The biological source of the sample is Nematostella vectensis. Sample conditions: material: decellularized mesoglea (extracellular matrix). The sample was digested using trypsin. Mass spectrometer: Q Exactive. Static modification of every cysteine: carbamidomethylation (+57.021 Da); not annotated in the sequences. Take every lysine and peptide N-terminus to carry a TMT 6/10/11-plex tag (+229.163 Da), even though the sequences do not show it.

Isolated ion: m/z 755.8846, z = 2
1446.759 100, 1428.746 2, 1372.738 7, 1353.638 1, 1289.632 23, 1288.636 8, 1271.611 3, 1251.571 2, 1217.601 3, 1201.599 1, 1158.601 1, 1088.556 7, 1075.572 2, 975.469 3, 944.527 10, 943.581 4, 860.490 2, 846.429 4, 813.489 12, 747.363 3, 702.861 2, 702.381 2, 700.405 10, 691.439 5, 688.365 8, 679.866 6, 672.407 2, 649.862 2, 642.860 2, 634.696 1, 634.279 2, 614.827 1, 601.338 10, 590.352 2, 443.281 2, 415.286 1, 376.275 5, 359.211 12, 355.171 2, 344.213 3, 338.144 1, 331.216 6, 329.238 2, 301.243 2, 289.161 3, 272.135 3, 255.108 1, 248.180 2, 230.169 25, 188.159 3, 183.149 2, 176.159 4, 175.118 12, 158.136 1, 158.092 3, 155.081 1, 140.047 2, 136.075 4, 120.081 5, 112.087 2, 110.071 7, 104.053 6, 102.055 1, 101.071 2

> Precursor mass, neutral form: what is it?
Subtract 1.00728 from the m/z and multiply the result by 2: 1509.755 Da.

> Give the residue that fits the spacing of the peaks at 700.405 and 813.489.
A residue mass of 113.084, that of leucine or isoleucine (L/I), matches the observed gap of 113.084.

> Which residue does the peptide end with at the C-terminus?
Arginine (R).

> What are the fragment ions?
imm E: 102.055
imm M: 104.053
imm R-NH3: 112.087
y1-NH3: 158.092
y1: 175.118
whole tag: 230.169
y2-NH3: 272.135
y2: 289.161
a1: 331.216
b1: 359.211
b3: 601.338
y5-CH4SO: 634.279
a4: 672.407
b4: 700.405
precursor-NH3^2: 747.363
b5: 813.489
y7-CH4SO: 846.429
b6: 944.527
y8-CH4SO: 975.469
b7: 1075.572
y9-CH4SO: 1088.556
b8-CH4SO: 1158.601

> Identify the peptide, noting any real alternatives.
ELEVLMMM[Oxidation]NR (very likely, 85%); ELEVLMM[Oxidation]MNR (long shot, 15%)
The doubt is over which residue is modified.

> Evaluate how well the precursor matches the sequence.
The error is -0.7 ppm relative to the theoretical m/z of 755.8851.

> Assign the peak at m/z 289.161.
Ion y2 is the peak at m/z 289.161: the last 2 residues (NR), charge 1+.

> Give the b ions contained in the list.
b1, b3, b4, b5, b6 and b7.